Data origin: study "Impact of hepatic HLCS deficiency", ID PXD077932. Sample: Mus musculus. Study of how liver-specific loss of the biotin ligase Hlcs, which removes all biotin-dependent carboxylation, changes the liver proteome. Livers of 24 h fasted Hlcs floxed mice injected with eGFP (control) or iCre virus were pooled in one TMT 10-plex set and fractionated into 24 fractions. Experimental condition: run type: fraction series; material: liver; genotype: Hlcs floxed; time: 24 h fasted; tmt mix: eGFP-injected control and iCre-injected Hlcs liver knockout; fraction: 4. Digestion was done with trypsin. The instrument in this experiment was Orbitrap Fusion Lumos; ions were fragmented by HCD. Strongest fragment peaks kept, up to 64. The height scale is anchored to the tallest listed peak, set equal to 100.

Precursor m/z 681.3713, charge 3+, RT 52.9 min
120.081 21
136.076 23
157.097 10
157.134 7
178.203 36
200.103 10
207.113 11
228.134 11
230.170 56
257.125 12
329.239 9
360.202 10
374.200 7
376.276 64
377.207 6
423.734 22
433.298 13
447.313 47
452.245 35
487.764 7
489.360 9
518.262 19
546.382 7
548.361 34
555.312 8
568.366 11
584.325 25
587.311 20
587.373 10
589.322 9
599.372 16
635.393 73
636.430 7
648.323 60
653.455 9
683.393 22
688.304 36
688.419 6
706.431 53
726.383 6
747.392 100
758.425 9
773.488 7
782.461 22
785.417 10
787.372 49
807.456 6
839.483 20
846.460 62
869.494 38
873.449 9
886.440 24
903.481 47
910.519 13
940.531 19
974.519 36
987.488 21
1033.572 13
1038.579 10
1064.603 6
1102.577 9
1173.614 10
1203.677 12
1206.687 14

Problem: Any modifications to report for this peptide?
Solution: Yes, the following: a TMT 6/10/11-plex tag on the N-terminus, oxidation on M1 and a TMT 6/10/11-plex tag on K16.

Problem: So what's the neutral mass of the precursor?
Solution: 2041.092 Da, i.e. (m/z − 1.00728) × 3.

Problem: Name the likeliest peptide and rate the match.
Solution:
#1 (+229.16)-M(+15.99)VGDVVGAQAYASTAK(+229.16) (99%)

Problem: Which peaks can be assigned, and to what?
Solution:
136.076  imm Y
157.097  int(VG)
200.103  int(AQ)
228.134  int(VGA)
230.170  tag ion
257.125  int(GAQ)
376.276  y1
377.207  b1
447.313  y2
548.361  y3
584.325  b4-CH4SO
635.393  y4
648.323  b4
683.393  b5-CH4SO
688.419  y5-H2O
706.431  y5
747.392  b5
782.461  b6-CH4SO
839.483  b7-CH4SO
846.460  b6
869.494  y6
903.481  b7
910.519  b8-CH4SO
940.531  y7
974.519  b8
1038.579  b9-CH4SO
1102.577  b9
1173.614  b10

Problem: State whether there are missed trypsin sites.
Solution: The peptide contains none.